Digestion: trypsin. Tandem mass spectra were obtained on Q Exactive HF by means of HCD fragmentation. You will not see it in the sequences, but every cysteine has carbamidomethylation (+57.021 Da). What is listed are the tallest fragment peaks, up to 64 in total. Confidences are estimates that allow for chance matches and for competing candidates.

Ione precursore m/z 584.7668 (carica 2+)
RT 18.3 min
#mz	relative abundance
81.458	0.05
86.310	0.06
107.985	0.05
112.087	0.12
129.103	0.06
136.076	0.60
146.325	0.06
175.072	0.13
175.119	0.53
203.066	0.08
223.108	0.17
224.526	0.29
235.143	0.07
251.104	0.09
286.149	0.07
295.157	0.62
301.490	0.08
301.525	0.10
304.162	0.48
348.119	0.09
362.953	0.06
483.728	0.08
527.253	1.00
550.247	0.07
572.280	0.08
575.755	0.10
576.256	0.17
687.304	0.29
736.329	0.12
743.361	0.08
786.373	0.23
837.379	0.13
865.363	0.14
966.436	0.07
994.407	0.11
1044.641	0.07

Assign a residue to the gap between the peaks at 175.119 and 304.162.
Gap of 129.043 observed, consistent with residue mass 129.043 for glutamate (E).

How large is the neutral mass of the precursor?
It is 1167.519 Da, since (m/z − 1.00728) × 2 gives that value.

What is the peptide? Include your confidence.
DSYVDREER
Chance of being right: 98%
Other contenders: n/a

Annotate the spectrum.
{"112.087": "R-NH3 immonium", "136.076": "Y immonium", "175.072": "a2", "175.119": "y1", "203.066": "b2", "223.108": "int(SY-CO)", "251.104": "int(SY)", "286.149": "y2-H2O", "295.157": "y4 2+", "304.162": "y2", "348.119": "b3-H2O", "483.728": "y7 2+", "527.253": "y8 2+", "572.280": "y4-NH3", "575.755": "precursor-H2O 2+", "576.256": "precursor-NH3 2+", "687.304": "y5-NH3", "736.329": "b6", "786.373": "y6-NH3", "837.379": "a7", "865.363": "b7", "994.407": "b8"}

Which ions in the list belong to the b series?
b2, b6, b7 and b8.

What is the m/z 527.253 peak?
The annotation at m/z 527.253 is y8 2+, which stands for the last 8 residues (SYVDREER), charge 2+.